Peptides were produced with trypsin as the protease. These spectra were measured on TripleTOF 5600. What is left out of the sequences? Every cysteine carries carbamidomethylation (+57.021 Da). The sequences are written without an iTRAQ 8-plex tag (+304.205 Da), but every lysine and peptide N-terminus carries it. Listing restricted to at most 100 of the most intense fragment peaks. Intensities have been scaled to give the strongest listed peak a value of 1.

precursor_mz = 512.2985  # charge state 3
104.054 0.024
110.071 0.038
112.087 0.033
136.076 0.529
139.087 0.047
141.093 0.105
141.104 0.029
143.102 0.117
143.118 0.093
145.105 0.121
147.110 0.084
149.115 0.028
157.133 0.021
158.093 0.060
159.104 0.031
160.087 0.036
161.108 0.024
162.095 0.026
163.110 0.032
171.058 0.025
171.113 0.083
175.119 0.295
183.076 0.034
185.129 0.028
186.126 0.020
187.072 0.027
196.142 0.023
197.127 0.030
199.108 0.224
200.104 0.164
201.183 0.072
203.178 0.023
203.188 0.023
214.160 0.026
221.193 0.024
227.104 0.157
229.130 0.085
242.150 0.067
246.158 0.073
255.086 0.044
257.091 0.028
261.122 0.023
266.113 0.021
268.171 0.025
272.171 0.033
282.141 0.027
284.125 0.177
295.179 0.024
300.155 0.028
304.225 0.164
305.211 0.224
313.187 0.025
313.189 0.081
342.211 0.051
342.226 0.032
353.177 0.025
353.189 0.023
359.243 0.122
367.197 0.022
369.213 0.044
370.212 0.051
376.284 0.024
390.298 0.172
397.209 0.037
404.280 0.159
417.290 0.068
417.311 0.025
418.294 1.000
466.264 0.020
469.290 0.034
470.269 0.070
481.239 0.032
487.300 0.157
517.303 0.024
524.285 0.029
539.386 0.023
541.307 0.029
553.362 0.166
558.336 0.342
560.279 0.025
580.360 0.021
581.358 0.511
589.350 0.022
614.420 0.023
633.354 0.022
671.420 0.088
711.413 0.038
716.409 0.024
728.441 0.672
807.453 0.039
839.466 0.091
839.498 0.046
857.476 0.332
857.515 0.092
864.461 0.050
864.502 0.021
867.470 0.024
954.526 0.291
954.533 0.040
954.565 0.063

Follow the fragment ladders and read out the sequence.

The precursor m/z of 512.2985 at charge 3+ translates to a neutral mass of 1533.874 Da.

Here is the y series, read from the C-terminus and starting from water plus a proton (19.018):
y1 175.119: +156.101 = R
y2 246.158: +71.039 = A
y3 359.243: +113.085 = L/I
y4 487.300: +128.057 = Q
y5 558.336: +71.036 = A
y6 671.420: +113.084 = L/I
y7 728.441: +57.021 = G
y8 857.476: +129.035 = E
y9 954.533: +97.057 = P
What is left from the last y ion to MH+: 580.35 = a gap (could be L/I + Y, after taking off the terminal +304.21, in either order)

The b series goes from the N-terminus, and its starting value is a proton (1.007):
b1 418.294: +417.287 = L/I with the terminal +304.21
b2 581.358: +163.064 = Y
b4 807.453: +226.095 = a gap (could be E + P, in either order)
b5 864.461: +57.008 = G

The peptide LYPEGLAQLAR is the match, with a theoretical mass of 1533.882 Da. The ladders do not distinguish L from I.

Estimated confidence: 0.99
Matched peaks: immonium R-NH3 (112.087) | immonium Y (136.076) | internal GL-CO (143.118) | internal LA-CO (157.133) | y(1)-NH3 (158.093) | internal GL (171.113) | y(1) (175.119) | internal LA (185.129) | internal EG (187.072) | internal PE-CO (199.108) | internal AQ (200.104) | internal PE (227.104) | y(2)-NH3 (229.130) | internal QL (242.150) | y(2) (246.158) | internal YP (261.122) | internal PEG-H2O (266.113) | internal PEG (284.125) | internal EGL (300.155) | cleaved tag (305.211) | internal LAQ (313.187) | y(3)-NH3 (342.211) | y(3) (359.243) | a(1) (390.298) | internal PEGL (397.209) | b(1) (418.294) | y(4)-H2O (469.290) | y(4)-NH3 (470.269) | y(4) (487.300) | y(5)-NH3 (541.307) | a(2) (553.362) | y(5) (558.336) | b(2) (581.358) | y(6) (671.420) | y(7)-NH3 (711.413) | y(7) (728.441) | b(4) (807.453) | y(8)-H2O (839.466) | y(8) (857.476) | b(5) (864.461) | y(9) (954.533)